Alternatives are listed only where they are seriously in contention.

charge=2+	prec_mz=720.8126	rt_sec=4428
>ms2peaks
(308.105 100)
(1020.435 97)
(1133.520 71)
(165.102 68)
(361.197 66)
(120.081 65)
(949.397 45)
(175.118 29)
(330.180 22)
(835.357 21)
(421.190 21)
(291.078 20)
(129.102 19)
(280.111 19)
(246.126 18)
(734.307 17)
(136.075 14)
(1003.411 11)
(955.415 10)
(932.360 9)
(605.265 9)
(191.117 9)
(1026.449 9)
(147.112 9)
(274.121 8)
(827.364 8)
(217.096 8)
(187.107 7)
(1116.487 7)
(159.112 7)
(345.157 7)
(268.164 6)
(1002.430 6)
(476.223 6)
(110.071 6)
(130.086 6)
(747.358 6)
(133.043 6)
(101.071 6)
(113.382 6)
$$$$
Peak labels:
  175.118 y(1)
  361.197 y(2)
  476.223 y(3)
  605.265 y(4)
  734.307 y(5)
  835.357 y(6)
  949.397 y(7)
  1020.435 y(8)
  1133.520 y(9)
  308.105 b(2)
  421.190 b(3)
  1002.430 y(8)-H2O
  1003.411 y(8)-NH3
  1116.487 y(9)-NH3
  280.111 a(2)
  246.126 internal C[Carbamidomethyl]I-CO
  274.121 internal C[Carbamidomethyl]I
  345.157 internal C[Carbamidomethyl]IA
  120.081 imm(F)
  133.043 imm(C(cam))
Peptide call: FC[Carbamidomethyl]IANTEEDWR, probability 99%
Monoisotopic mass: 1439.6140 Da; Precursor mass error: -2.3 ppm; Matched intensity: 71%; Bonds covered: 9 of 10; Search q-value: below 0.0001; Measured neutral mass: 1439.611 Da

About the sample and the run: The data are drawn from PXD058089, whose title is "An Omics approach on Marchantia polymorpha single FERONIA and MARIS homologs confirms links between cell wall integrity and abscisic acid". Sampled organism(s): Marchantia polymorpha. The digesting enzyme was trypsin. The fragmentation method was HCD, and the measurements were made on Q Exactive Plus.